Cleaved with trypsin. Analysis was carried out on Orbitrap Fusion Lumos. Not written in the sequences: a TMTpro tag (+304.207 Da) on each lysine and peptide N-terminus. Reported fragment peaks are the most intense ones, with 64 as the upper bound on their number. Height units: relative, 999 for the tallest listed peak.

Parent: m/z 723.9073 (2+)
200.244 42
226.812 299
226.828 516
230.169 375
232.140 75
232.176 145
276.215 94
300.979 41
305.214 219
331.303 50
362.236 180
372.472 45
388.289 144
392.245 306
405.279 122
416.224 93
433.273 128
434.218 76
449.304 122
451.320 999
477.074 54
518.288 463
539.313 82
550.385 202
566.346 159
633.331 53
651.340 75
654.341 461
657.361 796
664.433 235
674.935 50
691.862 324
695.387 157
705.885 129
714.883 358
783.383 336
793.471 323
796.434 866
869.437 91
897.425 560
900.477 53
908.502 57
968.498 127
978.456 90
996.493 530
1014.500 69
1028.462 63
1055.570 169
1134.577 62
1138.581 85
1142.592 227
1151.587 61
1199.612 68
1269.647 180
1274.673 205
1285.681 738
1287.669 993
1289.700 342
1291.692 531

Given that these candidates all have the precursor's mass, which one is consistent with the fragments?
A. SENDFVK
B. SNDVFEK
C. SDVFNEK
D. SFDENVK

Answer: D
Matched b and y fragment ions: 6 for A, 4 for B, 4 for C and 12 for D.

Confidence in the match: near certain, 99%
Labelled peaks: 451.320 y1, 550.385 y2, 664.433 y3, 793.471 y4, 908.502 y5, 1055.570 y6, 392.245 b1, 539.313 b2, 654.341 b3, 783.383 b4, 897.425 b5, 996.493 b6, 968.498 a6, 305.214 tag ion